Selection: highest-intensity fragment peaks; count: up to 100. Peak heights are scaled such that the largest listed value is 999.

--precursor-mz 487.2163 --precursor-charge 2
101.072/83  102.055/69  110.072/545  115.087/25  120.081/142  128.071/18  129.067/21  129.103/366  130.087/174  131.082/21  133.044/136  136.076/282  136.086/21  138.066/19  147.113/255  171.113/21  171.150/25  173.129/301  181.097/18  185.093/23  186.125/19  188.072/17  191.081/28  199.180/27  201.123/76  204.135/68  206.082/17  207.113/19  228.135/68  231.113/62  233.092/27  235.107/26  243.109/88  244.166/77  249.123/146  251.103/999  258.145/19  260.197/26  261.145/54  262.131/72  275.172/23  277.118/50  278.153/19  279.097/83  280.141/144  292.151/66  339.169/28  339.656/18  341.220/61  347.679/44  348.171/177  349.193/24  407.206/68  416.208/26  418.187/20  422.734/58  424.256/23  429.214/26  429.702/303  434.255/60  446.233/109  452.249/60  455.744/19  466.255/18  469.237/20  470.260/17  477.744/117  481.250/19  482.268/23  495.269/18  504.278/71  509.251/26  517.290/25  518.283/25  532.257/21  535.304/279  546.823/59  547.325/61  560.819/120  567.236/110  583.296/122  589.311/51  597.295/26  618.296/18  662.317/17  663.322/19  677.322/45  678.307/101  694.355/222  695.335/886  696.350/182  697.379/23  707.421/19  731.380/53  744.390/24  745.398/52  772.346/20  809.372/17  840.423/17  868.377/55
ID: DYC[Carbamidomethyl]TRMK
ID confidence: 99%
PTMs: carbamidomethylation on C3 | Formula: C39H64N12O13S2 | Monoisotopic mass: 972.4157 Da | Precursor error: +2.4 ppm | Share of listed intensity explained: 47% | From protein: Heat shock protein HSP 90-alpha (HSP90AA1, P07900) | Position in protein: 479-485 | Species: Homo sapiens | Precursor neutral mass: 972.418 Da
Identified fragments: a2 251.103 | y5 695.335 | y1-H2O 129.103 | y6²⁺ 429.702 | imm(Y) 136.076 | y4 535.304 | y1 147.113 | y5²⁺ 348.171 | y1-NH3 130.087 | imm(C(cam)) 133.044 | y5-NH3 678.307 | b2 279.097 | y3 434.255 | y5-H2O 677.322 | y5-H2O²⁺ 339.169 | y4-H2O 517.290 | internal-C[Carbamidomethyl]TR 418.187 | y2 278.153 | y5-NH3²⁺ 339.656

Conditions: The sample is from Homo sapiens. The peptides come from proteins digested with trypsin. Frag. method: HCD.